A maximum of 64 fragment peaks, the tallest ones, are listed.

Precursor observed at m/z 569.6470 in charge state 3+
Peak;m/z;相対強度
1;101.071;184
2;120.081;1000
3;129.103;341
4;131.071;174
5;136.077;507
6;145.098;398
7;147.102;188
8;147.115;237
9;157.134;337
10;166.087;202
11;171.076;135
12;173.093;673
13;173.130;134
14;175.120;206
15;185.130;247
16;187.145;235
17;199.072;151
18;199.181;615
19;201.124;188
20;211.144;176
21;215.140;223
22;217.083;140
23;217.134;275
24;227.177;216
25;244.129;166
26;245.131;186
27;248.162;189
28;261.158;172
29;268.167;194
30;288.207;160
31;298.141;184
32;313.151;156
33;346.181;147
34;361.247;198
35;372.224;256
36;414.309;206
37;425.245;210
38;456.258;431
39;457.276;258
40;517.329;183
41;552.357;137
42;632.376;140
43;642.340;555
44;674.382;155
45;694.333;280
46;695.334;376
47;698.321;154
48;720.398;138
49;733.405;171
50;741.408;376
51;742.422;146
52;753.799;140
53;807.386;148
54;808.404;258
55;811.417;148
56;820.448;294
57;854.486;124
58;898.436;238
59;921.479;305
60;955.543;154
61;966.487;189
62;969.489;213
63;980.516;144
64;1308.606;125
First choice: IIDTVPFTSTDGVLTK (prob. 0.99)
Chemical formula: C77H127N17O26
Monoisotopic mass: 1705.9138 Da
Error: +3.1 ppm
Matched intensity: 27%
From protein: Leucine--tRNA ligase, mitochondrial (NAM2, P11325)
Position in protein: 392-407
Neutral mass: 1705.919 Da
Assigned peaks: 120.081 is imm F, 129.103 is y1-H2O, 147.115 is y1, 199.181 is a2, 227.177 is b2, 248.162 is y2, 346.181 is int. PFT, 361.247 is y3, 425.245 is b4-H2O, 517.329 is y5, 632.376 is y6, 733.405 is y7, 820.448 is y8, 921.479 is y9

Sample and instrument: Sample from Saccharomyces cerevisiae. Conditions of this sample: material: mitochondria; genotype: wild type; method: Orbitrap Exploris 480, DDA positive mode. The proteins had been digested by trypsin. The data were collected using HCD fragmentation.